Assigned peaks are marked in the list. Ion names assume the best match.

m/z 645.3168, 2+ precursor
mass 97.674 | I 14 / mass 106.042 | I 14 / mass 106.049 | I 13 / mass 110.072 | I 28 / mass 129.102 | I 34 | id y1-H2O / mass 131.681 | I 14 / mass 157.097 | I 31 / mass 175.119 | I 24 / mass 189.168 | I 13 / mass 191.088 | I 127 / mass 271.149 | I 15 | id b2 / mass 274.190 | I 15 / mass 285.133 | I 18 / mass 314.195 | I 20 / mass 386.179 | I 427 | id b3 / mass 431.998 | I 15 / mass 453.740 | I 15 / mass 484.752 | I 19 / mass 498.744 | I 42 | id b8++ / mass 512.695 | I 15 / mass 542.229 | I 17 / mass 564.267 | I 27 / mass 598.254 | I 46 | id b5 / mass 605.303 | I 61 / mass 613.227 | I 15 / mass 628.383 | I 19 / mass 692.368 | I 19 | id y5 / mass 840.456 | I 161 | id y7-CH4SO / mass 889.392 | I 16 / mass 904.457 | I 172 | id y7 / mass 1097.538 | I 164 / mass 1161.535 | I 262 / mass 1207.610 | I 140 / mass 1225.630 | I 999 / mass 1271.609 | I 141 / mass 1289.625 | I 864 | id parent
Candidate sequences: {"RNDPDRLEM(+15.99)K": "probable, 90%"}
Calculated mass: 1288.6194 Da
Precursor error: -0.3 ppm
Explained intensity: 44%
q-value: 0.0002
Neutral mass: 1288.619 Da
Residues whose order the peaks leave open: R1-N2, P4-D5, R6-E8, M9-K10

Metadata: Sample organism: Streptomyces rimosus subsp. rimosus. Multi-omics comparison of wild-type Streptomyces rimosus with a classical-mutagenesis oxytetracycline hyperproducer, and a derivative in which the oxytetracycline cluster was deleted, grown in mannitol minimal medium. Label-free proteomes were taken during the oxytetracycline production phase (24 h) in biological triplicates. The runs here are MaxQuant peak-list partitions that each contain spectra from all samples. Recorded for this sample: material: cells. The peptides result from digestion with trypsin. Measured on Q Exactive HF. Processing: isotope clusters collapsed and converted to charge 1; other peaks left as measured.